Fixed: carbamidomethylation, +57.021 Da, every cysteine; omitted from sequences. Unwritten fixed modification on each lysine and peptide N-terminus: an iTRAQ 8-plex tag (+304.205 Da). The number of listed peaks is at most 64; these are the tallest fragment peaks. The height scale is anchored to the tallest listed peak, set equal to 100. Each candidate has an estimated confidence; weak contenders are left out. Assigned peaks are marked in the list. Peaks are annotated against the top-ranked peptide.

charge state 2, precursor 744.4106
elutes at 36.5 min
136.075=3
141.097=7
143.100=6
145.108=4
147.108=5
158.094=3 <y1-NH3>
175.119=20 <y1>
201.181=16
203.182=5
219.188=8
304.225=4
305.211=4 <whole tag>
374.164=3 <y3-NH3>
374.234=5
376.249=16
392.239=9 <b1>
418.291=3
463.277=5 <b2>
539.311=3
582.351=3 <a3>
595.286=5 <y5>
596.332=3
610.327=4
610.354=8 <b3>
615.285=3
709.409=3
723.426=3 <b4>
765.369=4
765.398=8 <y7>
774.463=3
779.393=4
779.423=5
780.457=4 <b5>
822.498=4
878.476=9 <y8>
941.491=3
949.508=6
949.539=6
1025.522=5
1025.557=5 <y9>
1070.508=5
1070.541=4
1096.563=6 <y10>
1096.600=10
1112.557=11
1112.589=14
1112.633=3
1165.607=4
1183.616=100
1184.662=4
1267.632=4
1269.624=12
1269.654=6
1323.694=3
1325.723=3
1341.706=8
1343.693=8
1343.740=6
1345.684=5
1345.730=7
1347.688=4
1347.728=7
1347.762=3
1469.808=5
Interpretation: SAFIGIGFTDR, 0.99
Mods: only the fixed ones
Monoisotopic mass: 1486.8087 Da
Matched intensity: 20%
Cleavages seen: 7 of 10
From protein: Adaptin ear-binding coat-associated protein 1 (NECAP1, A0ABI7Y0W4)
Protein's organism: Felis catus
Order not shown by the fragments: G7-D10

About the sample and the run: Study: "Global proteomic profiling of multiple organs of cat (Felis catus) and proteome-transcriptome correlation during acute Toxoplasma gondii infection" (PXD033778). Sample source (organism): Felis catus. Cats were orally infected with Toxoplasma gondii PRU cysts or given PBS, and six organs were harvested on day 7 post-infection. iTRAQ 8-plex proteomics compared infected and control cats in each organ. Experimental condition: time: 7 days post-infection. The digestion used trypsin. Analysis was carried out on TripleTOF 5600.